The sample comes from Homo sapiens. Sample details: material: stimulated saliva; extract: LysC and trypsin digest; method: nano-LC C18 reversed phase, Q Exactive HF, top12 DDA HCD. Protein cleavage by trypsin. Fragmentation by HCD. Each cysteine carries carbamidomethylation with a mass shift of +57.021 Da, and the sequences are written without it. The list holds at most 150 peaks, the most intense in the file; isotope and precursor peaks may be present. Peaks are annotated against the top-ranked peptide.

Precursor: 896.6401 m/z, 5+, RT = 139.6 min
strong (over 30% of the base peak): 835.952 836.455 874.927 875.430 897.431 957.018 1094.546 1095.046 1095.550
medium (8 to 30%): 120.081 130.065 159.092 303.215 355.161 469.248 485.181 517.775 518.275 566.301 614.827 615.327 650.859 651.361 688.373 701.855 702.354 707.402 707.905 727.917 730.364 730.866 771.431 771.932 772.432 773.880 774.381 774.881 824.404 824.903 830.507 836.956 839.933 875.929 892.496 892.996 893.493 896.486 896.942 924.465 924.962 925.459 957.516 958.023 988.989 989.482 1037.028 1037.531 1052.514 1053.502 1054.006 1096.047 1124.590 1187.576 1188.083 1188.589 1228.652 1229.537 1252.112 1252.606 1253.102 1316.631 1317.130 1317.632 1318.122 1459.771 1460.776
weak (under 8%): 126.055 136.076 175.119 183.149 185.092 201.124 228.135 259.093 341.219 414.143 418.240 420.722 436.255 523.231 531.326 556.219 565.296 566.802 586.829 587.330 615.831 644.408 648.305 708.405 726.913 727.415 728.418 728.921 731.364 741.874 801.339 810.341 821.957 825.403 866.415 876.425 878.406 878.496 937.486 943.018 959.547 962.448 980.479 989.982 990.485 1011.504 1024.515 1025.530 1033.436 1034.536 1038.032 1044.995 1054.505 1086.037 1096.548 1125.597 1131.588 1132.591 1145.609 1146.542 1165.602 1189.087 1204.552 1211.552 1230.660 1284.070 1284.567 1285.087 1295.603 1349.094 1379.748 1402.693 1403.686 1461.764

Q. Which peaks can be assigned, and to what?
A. {"303.22": "y(2)", "418.24": "y(3)", "531.33": "y(4)", "644.41": "y(5)", "830.51": "y(7)", "959.55": "y(8)", "1145.61": "y(10)", "1402.69": "y(12)", "701.86": "y(12)^2", "730.36": "y(13)^2", "773.88": "y(14)^2", "824.40": "y(15)^2", "874.93": "y(16)^2", "924.47": "y(17)^2", "988.99": "y(18)^2", "1053.50": "y(19)^2", "1146.54": "y(20)^2", "1284.07": "y(22)^2", "586.83": "b(10)^2", "650.86": "b(11)^2", "707.40": "b(12)^2", "771.43": "b(13)^2", "835.95": "b(14)^2", "892.50": "b(15)^2", "957.02": "b(16)^2", "1037.03": "b(17)^2", "1094.55": "b(18)^2", "1187.58": "b(19)^2", "1252.11": "b(20)^2", "1316.63": "b(21)^2", "866.42": "y(16)-NH3^2", "980.48": "y(18)-NH3^2", "1045.00": "y(19)-NH3^2", "878.50": "b(8)-H2O", "201.12": "internal VT", "259.09": "internal EE", "136.08": "imm. Y", "159.09": "imm. W", "587.33": "b(10)^2 M+1", "651.36": "b(11)^2 M+1", "702.35": "y(12)^2 M+1", "707.91": "b(12)^2 M+1", "708.41": "b(12)^2 M+2", "730.87": "y(13)^2 M+1", "731.36": "y(13)^2 M+2", "771.93": "b(13)^2 M+1", "772.43": "b(13)^2 M+2", "774.38": "y(14)^2 M+1", "774.88": "y(14)^2 M+2", "824.90": "y(15)^2 M+1", "825.40": "y(15)^2 M+2", "836.46": "b(14)^2 M+1", "836.96": "b(14)^2 M+2", "875.43": "y(16)^2 M+1", "875.93": "y(16)^2 M+2", "876.43": "y(16)^2 M+3", "893.00": "b(15)^2 M+1", "893.49": "b(15)^2 M+2", "924.96": "y(17)^2 M+1", "925.46": "y(17)^2 M+2", "957.52": "b(16)^2 M+1", "958.02": "b(16)^2 M+2", "989.48": "y(18)^2 M+1", "989.98": "y(18)^2 M+2", "990.49": "y(18)^2 M+3", "1037.53": "b(17)^2 M+1", "1038.03": "b(17)^2 M+2", "1054.01": "y(19)^2 M+1", "1054.51": "y(19)^2 M+2", "1095.05": "b(18)^2 M+1", "1095.55": "b(18)^2 M+2", "1096.05": "b(18)^2 M+3", "1188.08": "b(19)^2 M+1", "1188.59": "b(19)^2 M+2", "1189.09": "b(19)^2 M+3", "1252.61": "b(20)^2 M+1", "1253.10": "b(20)^2 M+2", "1284.57": "y(22)^2 M+1", "1317.13": "b(21)^2 M+1", "1317.63": "b(21)^2 M+2", "1403.69": "y(12) M+1"}

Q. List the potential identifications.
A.
  RGIIDRGQYLQLQELECDWEEVTTSGPCGEESVLLDRK, 99%

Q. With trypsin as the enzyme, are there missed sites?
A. 3 left uncut: after R1, R6 and R37.